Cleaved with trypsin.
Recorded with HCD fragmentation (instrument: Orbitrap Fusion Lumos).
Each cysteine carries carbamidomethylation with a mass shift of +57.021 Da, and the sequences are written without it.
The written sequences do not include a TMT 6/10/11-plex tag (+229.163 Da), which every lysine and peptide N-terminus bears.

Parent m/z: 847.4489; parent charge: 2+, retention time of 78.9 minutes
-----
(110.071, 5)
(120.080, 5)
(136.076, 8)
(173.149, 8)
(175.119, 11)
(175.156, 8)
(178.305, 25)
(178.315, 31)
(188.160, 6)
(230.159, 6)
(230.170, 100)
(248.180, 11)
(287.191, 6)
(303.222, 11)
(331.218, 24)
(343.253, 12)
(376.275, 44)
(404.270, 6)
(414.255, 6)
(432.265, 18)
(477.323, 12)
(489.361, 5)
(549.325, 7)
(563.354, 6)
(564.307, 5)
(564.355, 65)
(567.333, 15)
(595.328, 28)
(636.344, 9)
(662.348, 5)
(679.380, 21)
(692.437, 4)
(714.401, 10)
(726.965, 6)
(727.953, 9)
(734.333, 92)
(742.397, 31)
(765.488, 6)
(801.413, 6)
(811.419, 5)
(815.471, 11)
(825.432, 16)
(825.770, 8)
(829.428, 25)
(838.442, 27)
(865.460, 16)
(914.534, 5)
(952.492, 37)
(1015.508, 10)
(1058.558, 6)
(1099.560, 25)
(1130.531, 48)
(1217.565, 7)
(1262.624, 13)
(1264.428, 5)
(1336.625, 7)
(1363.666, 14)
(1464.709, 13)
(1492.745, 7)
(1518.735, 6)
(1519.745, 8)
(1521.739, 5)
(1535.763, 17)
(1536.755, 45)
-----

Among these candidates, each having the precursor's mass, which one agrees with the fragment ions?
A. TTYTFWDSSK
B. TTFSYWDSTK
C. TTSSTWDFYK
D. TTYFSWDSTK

Pick D, TTYFSWDSTK. Match counts for b and y ions: 7 for A, 13 for B, 5 for C and 17 for D.

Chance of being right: 99%
Fragment annotation: 376.275 (y1), 477.323 (y2), 564.355 (y3), 679.380 (y4), 865.460 (y5), 952.492 (y6), 1099.560 (y7), 1262.624 (y8), 1363.666 (y9), 331.218 (b1), 432.265 (b2), 595.328 (b3), 742.397 (b4), 829.428 (b5), 1015.508 (b6), 1130.531 (b7), 1217.565 (b8), 414.255 (b2-H2O), 811.419 (b5-H2O), 303.222 (a1), 404.270 (a2), 567.333 (a3), 714.401 (a4), 838.442 (precursor-H2O++), 120.080 (immonium F), 136.076 (immonium Y), 230.170 (intact tag)